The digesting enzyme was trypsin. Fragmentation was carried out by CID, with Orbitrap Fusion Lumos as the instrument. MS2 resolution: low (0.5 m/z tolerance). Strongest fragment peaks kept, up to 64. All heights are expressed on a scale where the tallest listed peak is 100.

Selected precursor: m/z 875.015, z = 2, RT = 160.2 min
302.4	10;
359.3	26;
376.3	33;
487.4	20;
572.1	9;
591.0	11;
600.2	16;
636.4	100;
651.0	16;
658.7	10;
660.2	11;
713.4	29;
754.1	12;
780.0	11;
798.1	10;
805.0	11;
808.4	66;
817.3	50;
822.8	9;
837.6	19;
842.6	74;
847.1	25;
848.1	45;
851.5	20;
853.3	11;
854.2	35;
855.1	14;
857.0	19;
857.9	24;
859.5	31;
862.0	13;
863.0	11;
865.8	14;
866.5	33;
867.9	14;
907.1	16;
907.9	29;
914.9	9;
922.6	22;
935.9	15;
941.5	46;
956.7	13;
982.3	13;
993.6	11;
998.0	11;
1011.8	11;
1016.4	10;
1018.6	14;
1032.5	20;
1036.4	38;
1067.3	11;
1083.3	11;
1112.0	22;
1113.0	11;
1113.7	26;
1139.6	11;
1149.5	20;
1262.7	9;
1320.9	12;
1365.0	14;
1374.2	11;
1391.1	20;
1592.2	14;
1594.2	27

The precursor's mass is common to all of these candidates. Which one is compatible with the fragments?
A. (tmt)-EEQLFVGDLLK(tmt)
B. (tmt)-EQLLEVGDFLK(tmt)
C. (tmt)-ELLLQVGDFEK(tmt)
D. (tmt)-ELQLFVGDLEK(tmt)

The answer is B. Number of matched b and y ions: 5 for A, 16 for B, 5 for C and 9 for D.

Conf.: 99%
Peak identities: b(1) at 359.3 | y(1) at 376.3 | b(2) at 487.4 | b(3) at 600.2 | y(3) at 636.4 | b(4) at 713.4 | y(5) at 808.4 | b(5) at 842.6 | b(6) at 941.5 | y(7)-H2O at 1018.6 | y(7) at 1036.4 | b(8) at 1113.7 | y(8) at 1149.5 | y(9) at 1262.7